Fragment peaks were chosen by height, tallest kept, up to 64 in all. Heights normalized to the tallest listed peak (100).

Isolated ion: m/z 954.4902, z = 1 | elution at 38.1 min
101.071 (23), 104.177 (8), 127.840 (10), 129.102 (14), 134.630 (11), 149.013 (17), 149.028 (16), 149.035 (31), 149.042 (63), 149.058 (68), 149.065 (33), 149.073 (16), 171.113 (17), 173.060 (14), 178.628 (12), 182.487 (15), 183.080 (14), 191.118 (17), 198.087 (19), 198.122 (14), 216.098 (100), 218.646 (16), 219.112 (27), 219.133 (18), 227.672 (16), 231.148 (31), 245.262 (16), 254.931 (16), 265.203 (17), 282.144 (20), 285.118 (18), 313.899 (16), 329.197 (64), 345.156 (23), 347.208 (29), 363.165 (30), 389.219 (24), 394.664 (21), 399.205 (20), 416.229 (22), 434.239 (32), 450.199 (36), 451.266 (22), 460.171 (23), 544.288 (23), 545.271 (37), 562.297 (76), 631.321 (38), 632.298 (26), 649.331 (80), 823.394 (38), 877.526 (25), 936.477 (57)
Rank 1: KAFSQSSSL 0.99
Modified residues: none
Elemental formula: C41H67N11O15
Intensity explained: 40%
Bond coverage: 6 of 8
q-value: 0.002
Neutral mass: 953.483 Da
Residues whose order the peaks leave open: K1-F3
Identified fragments:
101.071 23 imm. Q
104.177 8 unknown
127.840 10 unknown
129.102 14 unknown
134.630 11 unknown
149.013 17 unknown
149.028 16 unknown
149.035 31 unknown
149.042 63 unknown
149.058 68 unknown
149.065 33 unknown
149.073 16 unknown
171.113 17 unknown
173.060 14 unknown
178.628 12 unknown
182.487 15 unknown
183.080 14 unknown
191.118 17 unknown
198.087 19 unknown
198.122 14 unknown
216.098 100 unknown
218.646 16 unknown
219.112 27 unknown
219.133 18 y2+
227.672 16 unknown
231.148 31 unknown
245.262 16 unknown
254.931 16 unknown
265.203 17 unknown
282.144 20 unknown
285.118 18 unknown
313.899 16 unknown
329.197 64 unknown
345.156 23 FSQ-H2O internal
347.208 29 b3+
363.165 30 FSQ internal
389.219 24 unknown
394.664 21 unknown
399.205 20 unknown
416.229 22 b4-H2O+
434.239 32 b4+
450.199 36 FSQS internal
451.266 22 unknown
460.171 23 unknown
544.288 23 b5-H2O+
545.271 37 b5-NH3+
562.297 76 b5+
631.321 38 b6-H2O+
632.298 26 b6-NH3+
649.331 80 b6+
823.394 38 b8+
877.526 25 unknown
936.477 57 precursor-H2O+

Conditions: The sample is from Homo sapiens. Experimental condition: strain: CD4.221 HLA-C*03:03 transfectant; material: B cell line cells; treatment: HIV-1 NL4-3 infection; extract: HLA class I-bound peptides (W6/32 immunoprecipitation). Data were acquired on peptides that had not been treated with a protease. These spectra were measured on Orbitrap Fusion Lumos.